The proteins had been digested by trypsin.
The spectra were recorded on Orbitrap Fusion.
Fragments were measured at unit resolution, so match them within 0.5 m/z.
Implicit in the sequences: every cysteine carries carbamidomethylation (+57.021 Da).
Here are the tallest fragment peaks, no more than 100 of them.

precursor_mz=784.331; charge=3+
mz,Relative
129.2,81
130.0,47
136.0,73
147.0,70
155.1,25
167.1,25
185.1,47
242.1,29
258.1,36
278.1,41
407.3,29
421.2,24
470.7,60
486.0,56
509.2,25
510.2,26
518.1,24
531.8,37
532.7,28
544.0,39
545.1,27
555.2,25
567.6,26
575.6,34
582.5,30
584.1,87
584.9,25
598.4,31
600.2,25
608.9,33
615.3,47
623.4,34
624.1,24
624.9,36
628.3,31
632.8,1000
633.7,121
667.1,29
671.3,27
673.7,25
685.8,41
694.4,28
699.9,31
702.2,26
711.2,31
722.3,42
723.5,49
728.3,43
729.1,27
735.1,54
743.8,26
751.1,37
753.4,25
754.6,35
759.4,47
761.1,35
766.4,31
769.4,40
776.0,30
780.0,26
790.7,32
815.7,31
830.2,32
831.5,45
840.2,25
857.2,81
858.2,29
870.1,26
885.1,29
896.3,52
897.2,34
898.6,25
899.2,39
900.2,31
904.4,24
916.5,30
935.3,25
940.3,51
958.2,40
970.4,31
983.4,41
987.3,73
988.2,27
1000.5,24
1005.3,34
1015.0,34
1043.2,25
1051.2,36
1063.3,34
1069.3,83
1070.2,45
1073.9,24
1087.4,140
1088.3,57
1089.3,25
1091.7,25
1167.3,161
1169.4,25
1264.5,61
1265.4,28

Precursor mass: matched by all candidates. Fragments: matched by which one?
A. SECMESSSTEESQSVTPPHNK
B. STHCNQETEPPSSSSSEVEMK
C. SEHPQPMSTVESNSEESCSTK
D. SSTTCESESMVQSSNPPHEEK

Final answer: B, STHCNQETEPPSSSSSEVEMK. Compare the matched b and y ions: 4 for A, 19 for B, 6 for C and 5 for D.

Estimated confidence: near certain
Assignments: 632.8 y12++, 1167.3 y11+, 1087.4 b9+, 584.1 y11++ or b10-NH3++, 1069.3 b9-H2O+, 857.2 b7+, 147.0 y1+, 1264.5 y12+, 1088.3 b9+ isotope, 486.0 b4+, 896.3 y8+, 940.3 b8-H2O+, 722.3 y6+, 983.4 y9+, 278.1 y2+, 958.2 b8+, 897.2 y8+ isotope, 858.2 b7+ isotope, 1265.4 y12+ isotope, 840.2 b7-NH3+